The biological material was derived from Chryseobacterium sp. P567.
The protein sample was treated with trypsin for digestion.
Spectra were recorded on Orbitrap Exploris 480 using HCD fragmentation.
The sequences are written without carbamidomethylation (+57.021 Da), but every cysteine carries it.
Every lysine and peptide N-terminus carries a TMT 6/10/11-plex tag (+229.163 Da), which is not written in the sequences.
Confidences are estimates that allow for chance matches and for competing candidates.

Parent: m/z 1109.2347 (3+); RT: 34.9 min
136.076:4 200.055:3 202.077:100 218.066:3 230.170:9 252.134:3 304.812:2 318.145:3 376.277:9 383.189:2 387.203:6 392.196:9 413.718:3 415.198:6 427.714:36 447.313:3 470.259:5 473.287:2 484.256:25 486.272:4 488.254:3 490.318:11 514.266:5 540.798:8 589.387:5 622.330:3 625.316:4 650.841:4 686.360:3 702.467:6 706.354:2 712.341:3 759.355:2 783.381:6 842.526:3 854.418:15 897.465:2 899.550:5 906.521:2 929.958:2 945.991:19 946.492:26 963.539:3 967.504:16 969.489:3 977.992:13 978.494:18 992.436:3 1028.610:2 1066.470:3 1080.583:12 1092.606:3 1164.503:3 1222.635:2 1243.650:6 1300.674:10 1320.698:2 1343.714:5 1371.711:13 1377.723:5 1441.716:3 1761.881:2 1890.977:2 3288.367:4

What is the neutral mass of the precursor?
Mass (neutral) 3324.682 Da, computed as (m/z − 1.00728) × 3.

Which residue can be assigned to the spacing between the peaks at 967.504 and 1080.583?
gap=113.079; residue=leucine or isoleucine (L/I); residue mass=113.084

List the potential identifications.
EEHSAALLYGAPPGYVGYEEGGM(+15.99)LVNK, 0.99

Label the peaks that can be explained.
y1+ (376.277) | y2+ (490.318) | y3+ (589.387) | y4+ (702.467) | y6+ (906.521) | y11+ (1441.716) | y16++ (977.992) | b2+ (488.254) | b3+ (625.316) | b4+ (712.341) | b5+ (783.381) | b5++ (392.196) | b6+ (854.418) | b6++ (427.714) | b7+ (967.504) | b7++ (484.256) | b8+ (1080.583) | b8++ (540.798) | b9+ (1243.650) | b9++ (622.330) | b10+ (1300.674) | b10++ (650.841) | b11+ (1371.711) | b11++ (686.360) | y2-NH3+ (473.287) | y6-CH4SO+ (842.526) | y7-CH4SO+ (899.550) | y10-CH4SO+ (1320.698) | y11-CH4SO+ (1377.723) | y16-CH4SO+ (1890.977) | y16-CH4SO++ (945.991) | y16-NH3++ (969.489) | b5-H2O++ (383.189) | a11+ (1343.714) | internal PPG (252.134) | internal PGY (318.145) | internal PPGY (415.198) | internal PPGYV (514.266) | imm(Y) (136.076) | tag ion (230.170) | y16-CH4SO++ 13C (946.492) | y16++ 13C (978.494)

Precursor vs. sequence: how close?
The m/z should be 1109.2320 in theory, so the error is +2.4 ppm.

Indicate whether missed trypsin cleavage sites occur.
No.

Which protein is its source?
ATP-dependent Clp protease ATP-binding subunit (EU348_11715, A0A411DN71, Chryseobacterium indologenes), residues 610 to 636 (not unique: other genes encoding it, 5).